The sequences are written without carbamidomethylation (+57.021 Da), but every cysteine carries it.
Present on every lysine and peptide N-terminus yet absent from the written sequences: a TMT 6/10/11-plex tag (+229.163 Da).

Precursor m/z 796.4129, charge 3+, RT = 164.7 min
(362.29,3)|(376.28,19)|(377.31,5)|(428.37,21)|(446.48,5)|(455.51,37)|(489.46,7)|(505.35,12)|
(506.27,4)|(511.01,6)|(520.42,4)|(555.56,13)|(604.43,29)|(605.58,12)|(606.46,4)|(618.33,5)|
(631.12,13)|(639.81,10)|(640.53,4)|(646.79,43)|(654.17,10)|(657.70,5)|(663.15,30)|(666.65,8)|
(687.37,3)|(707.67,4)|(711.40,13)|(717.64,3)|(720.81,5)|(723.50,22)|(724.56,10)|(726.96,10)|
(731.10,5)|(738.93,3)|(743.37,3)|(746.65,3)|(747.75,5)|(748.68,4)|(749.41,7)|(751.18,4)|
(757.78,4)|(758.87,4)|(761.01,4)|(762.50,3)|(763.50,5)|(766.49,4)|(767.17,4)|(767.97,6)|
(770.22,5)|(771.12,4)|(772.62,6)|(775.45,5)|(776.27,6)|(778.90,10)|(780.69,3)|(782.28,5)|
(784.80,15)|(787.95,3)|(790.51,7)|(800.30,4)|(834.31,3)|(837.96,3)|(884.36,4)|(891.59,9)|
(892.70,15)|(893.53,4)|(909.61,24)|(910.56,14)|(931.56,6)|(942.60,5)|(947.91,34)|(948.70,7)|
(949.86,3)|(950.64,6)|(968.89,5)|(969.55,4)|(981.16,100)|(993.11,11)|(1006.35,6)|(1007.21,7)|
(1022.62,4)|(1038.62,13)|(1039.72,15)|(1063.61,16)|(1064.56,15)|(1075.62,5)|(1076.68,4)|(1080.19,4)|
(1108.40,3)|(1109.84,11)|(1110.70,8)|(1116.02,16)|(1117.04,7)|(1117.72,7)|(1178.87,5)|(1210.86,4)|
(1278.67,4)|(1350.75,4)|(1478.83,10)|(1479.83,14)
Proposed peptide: FGAVWTGDNTAEWD[Dehydrated]HLK
Posterior probability: 0.85
Competing matches: another sequence or form - 0.15
Mods: dehydration on D14
Chemical formula: C105[13C]8H161N25[15N]2O30
Precursor mass error: +2.4 ppm
Explained intensity: 37%
Source protein: Neutral alpha-glucosidase AB (GANAB, Q14697)
Precursor neutral mass: 2386.217 Da
Order not shown by the fragments: F1-A3, W5-T6, G7-D8, N9-T10, D14-H15
Ion assignments: 376.28 y1, 489.46 y2, 723.50 y4, 909.61 y5, 455.51 y5++, 1038.62 y6, 1109.84 y7, 555.56 y7++, 663.15 y9++, 892.70 y13++, 505.35 b3, 604.43 b4, 891.59 b6, 1063.61 b8, 1278.67 b10, 639.81 b10++, 1478.83 b12, 711.40 y10-H2O++, 631.12 b10-H2O++, 506.27 b3 13C, 605.58 b4 13C, 724.56 y4 13C, 910.56 y5 13C, 1110.70 y7 13C

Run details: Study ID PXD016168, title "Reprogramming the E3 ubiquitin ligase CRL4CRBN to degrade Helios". This one is from Homo sapiens. Sample conditions: run type: fraction series; strain: Jurkat; material: cells; health: T-cell acute lymphoblastic leukemia cell line; time: 4 hours; tmt channels: vehicle (DMSO) x3, ALV1 1 µM, ALV2 1 µM; fraction: 17. The sample was digested using trypsin. MS/MS on Orbitrap Fusion Lumos, fragmentation by CID. Fragment tolerance: 0.5 m/z.